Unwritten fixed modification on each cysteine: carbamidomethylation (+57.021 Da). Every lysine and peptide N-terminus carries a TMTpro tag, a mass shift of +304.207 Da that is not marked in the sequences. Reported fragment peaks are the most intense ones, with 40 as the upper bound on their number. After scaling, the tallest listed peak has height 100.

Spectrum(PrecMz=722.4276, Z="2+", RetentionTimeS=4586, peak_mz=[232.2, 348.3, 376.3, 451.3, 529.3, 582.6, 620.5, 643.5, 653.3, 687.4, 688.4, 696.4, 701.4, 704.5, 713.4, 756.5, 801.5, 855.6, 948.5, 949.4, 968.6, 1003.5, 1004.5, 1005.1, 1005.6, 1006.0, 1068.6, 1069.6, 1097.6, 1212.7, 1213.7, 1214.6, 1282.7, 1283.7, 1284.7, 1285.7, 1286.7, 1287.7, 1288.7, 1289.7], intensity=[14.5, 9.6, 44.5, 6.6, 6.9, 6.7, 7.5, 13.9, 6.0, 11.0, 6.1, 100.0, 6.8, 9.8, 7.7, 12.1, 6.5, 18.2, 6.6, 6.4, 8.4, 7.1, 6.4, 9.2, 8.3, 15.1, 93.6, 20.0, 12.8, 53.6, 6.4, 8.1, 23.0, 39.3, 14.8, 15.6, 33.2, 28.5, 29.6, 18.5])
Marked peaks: 232.2 = y2 +GR, 801.5 = y7, 1068.6 = y10 +PAV, 376.3 = b1 +A, 643.5 = b4 +PAV, 756.5 = b5 +L, 855.6 = b6 +V, 968.6 = b7 +L, 1097.6 = b8 +E, 1212.7 = b9 +D, 348.3 = a1, 713.4 = prec-H2O^2+, 1069.6 = y10 13C, 1213.7 = b9 13C
ID: APAVLVLEDGR, 0.99
Molecular formula: C58[13C]7H111N15[15N]2O19
Monoisotopic mass: 1442.8418 Da
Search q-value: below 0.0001
Protein match: Carbamoyl phosphate synthase small chain (carA, A0A291Q454)
Location: 11-21
Organism: Streptomyces formicae
Measured neutral mass: 1442.841 Da
Residues the ladder does not order: P2-V4, G10-R11

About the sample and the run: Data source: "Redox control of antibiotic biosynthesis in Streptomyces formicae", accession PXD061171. Organism of origin: Streptomyces formicae. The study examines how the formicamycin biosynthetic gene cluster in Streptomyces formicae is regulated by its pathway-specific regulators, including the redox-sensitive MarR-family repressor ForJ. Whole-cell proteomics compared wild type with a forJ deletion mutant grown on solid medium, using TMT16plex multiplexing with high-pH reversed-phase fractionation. Conditions of this sample: material: whole-cell biomass; medium: SFM agar; time: 5 days growth. The proteins were cleaved with trypsin. Precursors were fragmented using CID; instrument: Orbitrap Eclipse. Expect fragment mass errors of up to 0.5 m/z.